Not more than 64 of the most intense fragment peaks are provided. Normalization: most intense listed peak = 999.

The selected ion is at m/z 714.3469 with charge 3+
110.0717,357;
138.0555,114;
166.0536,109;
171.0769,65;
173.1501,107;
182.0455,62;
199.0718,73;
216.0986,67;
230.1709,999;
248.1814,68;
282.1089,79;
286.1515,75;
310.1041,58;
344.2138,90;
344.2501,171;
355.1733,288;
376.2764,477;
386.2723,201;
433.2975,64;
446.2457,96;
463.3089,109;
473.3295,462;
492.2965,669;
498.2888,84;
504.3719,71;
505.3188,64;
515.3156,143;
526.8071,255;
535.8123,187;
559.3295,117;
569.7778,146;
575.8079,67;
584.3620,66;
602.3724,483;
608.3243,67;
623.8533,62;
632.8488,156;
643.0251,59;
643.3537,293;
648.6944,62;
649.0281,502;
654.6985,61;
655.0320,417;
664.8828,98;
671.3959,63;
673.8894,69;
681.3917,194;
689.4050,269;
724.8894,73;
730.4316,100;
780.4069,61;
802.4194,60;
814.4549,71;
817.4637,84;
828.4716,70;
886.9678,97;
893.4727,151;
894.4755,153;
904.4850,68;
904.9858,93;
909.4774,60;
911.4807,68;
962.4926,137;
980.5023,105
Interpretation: [+229.1629]-REPS[+79.9663]PDS[+79.9663]PRQPEK[+229.1629]
Assignment confidence: 99%
Formula: C79[13C]8H145N23[15N]2O33P2
Mass error: +3.2 ppm
Share of listed intensity explained: 41%
Cleavages seen: 7 of 12
From protein: Centrosomal protein kizuna (Kiz, Q3UXL4)
Taxon: Mus musculus
Order not shown by the fragments: P3-S7, P8-R9
Identified fragments:
y1+	376.28
y2+	505.32
y3+	602.37
y4+	730.43
y6++	492.30
b1+	386.27
b2+	515.32
y3-H2O+	584.36
y7-H3PO4++	526.81
y9-H3PO4++	632.85
b2-NH3+	498.29
b4-H3PO4+	681.39
b6-H3PO4+	893.47
internal PRQPE	608.32
tag ion	230.17
b6-H3PO4+ isotope	894.48

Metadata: Biological source: Mus musculus. The sample: strain: C57BL/6J; material: pancreatic islets.